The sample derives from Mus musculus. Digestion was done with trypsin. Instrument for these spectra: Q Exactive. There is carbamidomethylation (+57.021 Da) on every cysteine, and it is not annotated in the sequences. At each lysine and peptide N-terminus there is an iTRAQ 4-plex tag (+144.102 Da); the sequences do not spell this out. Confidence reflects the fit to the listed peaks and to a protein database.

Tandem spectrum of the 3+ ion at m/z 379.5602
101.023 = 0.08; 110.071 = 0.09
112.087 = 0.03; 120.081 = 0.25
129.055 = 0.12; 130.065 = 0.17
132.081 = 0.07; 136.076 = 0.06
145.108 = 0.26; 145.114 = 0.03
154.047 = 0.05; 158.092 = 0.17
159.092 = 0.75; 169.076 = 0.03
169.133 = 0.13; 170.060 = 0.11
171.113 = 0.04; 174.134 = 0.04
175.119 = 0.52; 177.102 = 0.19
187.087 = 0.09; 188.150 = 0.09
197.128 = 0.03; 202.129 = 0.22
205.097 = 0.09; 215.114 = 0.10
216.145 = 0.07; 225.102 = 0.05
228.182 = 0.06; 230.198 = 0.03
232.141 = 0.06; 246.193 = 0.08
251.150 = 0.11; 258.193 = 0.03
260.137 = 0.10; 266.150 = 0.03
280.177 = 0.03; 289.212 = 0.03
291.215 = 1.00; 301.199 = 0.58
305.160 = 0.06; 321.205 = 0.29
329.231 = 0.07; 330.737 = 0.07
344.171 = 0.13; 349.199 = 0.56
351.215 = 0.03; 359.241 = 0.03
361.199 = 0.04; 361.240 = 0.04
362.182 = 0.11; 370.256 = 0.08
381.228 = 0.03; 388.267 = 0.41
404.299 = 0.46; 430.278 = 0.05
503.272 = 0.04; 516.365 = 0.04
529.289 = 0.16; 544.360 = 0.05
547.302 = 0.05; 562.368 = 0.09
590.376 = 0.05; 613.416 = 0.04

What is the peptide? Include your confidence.
#1 GFPTWLK, probability 98%

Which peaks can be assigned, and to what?
  291.215 y1
  404.299 y2
  590.376 y3
  202.129 b1
  349.199 b2
  547.302 b4
  529.289 b4-H2O
  174.134 a1
  321.205 a2
  120.081 imm(F)
  159.092 imm(W)
  145.108 intact tag

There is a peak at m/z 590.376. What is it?
The signal at m/z 590.376 corresponds to y3, namely the last 3 residues (WLK), charge 1+.

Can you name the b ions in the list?
b1, b2 and b4.

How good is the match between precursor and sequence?
Theoretical m/z = 379.5617, thus error = -4.0 ppm.